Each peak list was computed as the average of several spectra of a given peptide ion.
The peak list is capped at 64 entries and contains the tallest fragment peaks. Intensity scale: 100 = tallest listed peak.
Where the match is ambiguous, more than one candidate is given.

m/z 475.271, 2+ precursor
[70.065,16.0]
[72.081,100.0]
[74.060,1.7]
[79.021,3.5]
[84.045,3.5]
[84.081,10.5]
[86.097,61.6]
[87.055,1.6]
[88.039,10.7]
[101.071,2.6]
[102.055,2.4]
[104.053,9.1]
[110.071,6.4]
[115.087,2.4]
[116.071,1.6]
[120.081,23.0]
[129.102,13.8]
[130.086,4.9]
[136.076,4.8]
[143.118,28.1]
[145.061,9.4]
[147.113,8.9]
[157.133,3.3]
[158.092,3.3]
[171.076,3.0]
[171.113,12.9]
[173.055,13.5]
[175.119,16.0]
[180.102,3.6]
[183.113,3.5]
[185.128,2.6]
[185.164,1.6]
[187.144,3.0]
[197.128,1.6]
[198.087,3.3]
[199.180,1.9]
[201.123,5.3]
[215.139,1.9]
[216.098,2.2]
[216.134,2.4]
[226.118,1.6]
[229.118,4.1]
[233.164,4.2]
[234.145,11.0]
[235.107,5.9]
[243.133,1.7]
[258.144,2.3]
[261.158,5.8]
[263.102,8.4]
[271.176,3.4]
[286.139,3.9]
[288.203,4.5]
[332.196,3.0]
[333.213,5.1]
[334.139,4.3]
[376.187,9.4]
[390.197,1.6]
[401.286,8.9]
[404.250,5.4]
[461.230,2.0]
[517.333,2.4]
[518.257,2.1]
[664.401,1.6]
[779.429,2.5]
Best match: VADFLAVSK
Confidence in the match: very high
Modifications: none | Monoisotopic mass: 948.5280 Da | Matched intensity: 69% | Cleavages seen: 7 of 8
Labelled peaks: 72.081: immonium V; 86.097: immonium L/I; 143.118: a2; 120.081: immonium F; 129.102: y1-H2O; 171.113: b2; 234.145: y2; 88.039: immonium D; 84.081: immonium K-NH3; 376.187: internal DFL; 147.113: y1; 263.102: internal DF; 235.107: internal DF-CO; 261.158: internal FL; 404.250: y4; 333.213: y3; 130.086: y1-NH3; 334.139: internal ADF; 233.164: internal FL-CO; 286.139: b3; 157.133: internal LA-CO; 332.196: internal FLA; 185.128: internal LA; 779.429: y7; 216.134: y2-H2O; 517.333: y5; 258.144: a3; 664.401: y6

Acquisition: Sample species: Escherichia coli. Tandem mass spectra were obtained by HCD.